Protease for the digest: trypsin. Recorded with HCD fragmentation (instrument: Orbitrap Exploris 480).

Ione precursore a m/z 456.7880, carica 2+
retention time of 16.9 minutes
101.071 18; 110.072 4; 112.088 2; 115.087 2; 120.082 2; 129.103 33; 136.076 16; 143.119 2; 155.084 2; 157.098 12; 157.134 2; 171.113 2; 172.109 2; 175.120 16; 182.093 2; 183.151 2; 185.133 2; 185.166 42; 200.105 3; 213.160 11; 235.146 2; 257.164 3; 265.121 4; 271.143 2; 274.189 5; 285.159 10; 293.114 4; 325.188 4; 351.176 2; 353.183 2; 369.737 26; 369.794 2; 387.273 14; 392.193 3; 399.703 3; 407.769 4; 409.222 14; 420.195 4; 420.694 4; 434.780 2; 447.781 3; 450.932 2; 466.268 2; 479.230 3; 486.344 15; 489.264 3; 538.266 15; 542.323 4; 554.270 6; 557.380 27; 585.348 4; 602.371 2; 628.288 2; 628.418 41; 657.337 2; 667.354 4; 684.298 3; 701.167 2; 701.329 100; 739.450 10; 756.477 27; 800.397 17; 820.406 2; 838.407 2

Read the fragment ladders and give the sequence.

Charge 2+ and m/z 456.7880 put the neutral mass of the precursor at 911.561 Da.

From the C-terminus, the y series, with water plus one proton (19.018) as its origin:
y1 175.120: +156.102 = R
y2 274.189: +99.069 = V
y3 387.273: +113.084 = L/I
y4 486.344: +99.071 = V
y5 557.380: +71.036 = A
y6 628.418: +71.038 = A
y7 756.477: +128.059 = Q
Remainder from the last y ion to MH+: 156.09 = a gap that fits R, or G + V (order open)

Take a proton (1.007) as the start and read the b series from the N-terminus:
b? 157.098: +156.091 = a gap that fits R, or G + V (order open)
b? 285.159: +128.061 = Q

What the steps support is <gap 156.091>QAAVLVR; they leave the rest open. L stands for leucine or isoleucine, which have the same mass.

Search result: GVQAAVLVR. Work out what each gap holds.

156.091 Da is GV, whose residues add up to 156.090.
Whole peptide: calculated 911.555 Da, measured 911.561.

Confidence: high, 99%
What each peak is: 101.071 [imm Q], 112.088 [imm R-17], 129.103 [a2], 157.098 [b2], 175.120 [y1], 257.164 [a3], 271.143 [int QAA], 274.189 [y2], 285.159 [b3], 387.273 [y3], 409.222 [b5-18], 447.781 [parent-18(2+)], 486.344 [y4], 557.380 [y5], 628.418 [y6], 739.450 [y7-17], 756.477 [y7]